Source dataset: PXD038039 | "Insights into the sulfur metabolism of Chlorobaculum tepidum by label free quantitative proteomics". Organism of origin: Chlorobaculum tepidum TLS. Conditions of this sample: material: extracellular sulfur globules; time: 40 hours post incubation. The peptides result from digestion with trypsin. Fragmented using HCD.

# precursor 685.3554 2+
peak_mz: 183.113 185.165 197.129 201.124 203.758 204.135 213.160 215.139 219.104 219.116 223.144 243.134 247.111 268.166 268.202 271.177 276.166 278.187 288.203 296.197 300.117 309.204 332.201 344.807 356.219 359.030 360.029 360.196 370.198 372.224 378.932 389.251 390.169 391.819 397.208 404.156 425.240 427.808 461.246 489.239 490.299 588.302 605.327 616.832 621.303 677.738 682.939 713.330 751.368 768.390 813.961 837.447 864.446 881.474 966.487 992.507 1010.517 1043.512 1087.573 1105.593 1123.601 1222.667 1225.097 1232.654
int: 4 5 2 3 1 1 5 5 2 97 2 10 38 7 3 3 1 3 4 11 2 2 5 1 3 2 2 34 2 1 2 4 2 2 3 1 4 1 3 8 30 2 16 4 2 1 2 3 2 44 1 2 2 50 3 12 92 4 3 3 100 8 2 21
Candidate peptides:
#1 M[Oxidation]VIELYDTTLR: 99%
Formula: C60H100N14O20S | Share of listed intensity explained: 87%
Labelled peaks: 183.113: b2-CH4SO; 185.165: internal-VI-CO; 197.129: internal-TL-H2O; 213.160: internal-VI; 215.139: internal-TL; 219.116: a2; 243.134: internal-IE; 247.111: b2; 271.177: y2-NH3; 288.203: y2; 296.197: b3-CH4SO; 332.201: a3; 356.219: internal-IEL; 360.196: b3; 372.224: y3-NH3; 389.251: y3; 425.240: b4-CH4SO; 461.246: a4; 489.239: b4; 490.299: y4; 588.302: y5-NH3; 605.327: y5; 751.368: y6-NH3; 768.390: y6; 864.446: y7-NH3; 881.474: y7; 992.507: y8-H2O; 1010.517: y8; 1105.593: y9-H2O; 1123.601: y9; 1222.667: y10